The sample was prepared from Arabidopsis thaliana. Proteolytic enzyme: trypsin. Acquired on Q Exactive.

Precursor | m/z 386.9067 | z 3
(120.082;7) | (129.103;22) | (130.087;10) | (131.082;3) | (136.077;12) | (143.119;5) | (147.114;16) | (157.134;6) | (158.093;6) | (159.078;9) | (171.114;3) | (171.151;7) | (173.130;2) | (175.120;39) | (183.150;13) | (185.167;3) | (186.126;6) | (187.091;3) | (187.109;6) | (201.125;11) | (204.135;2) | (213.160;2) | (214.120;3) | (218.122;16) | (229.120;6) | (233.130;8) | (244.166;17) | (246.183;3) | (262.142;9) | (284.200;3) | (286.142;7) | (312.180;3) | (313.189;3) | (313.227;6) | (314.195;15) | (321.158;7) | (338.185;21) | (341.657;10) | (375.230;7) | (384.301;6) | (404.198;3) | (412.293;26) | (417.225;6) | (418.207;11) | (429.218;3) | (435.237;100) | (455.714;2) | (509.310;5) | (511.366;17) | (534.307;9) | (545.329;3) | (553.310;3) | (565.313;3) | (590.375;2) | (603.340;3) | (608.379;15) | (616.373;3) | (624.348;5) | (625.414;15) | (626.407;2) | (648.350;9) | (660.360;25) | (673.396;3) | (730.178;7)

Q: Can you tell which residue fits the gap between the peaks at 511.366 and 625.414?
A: The separation is 114.048, consistent with asparagine (N) at residue mass 114.043.

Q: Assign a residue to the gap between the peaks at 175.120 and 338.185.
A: The match is tyrosine (Y): gap 163.065, residue mass 163.063.

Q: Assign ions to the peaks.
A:
- 175.120: y1
- 338.185: y2
- 435.237: y3
- 218.122: y3^2+
- 534.307: y4
- 648.350: y5
- 313.227: b3
- 412.293: b4
- 511.366: b5
- 625.414: b6
- 158.093: y1-NH3
- 321.158: y2-NH3
- 417.225: y3-H2O
- 418.207: y3-NH3
- 608.379: b6-NH3
- 384.301: a4
- 185.167: int(IV-CO)
- 186.126: int(VN-CO)
- 213.160: int(IV)
- 214.120: int(VN)
- 284.200: int(AIV)
- 313.189: int(VVN)
- 136.077: Y immonium

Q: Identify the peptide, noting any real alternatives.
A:
1. KAIVVNVPYR (prob. 99%)

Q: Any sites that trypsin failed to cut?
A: It contains 1, located after K1.

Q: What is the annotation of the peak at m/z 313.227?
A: Assignment for m/z 313.227: b3, i.e. the first 3 residues (KAI), charge 1+.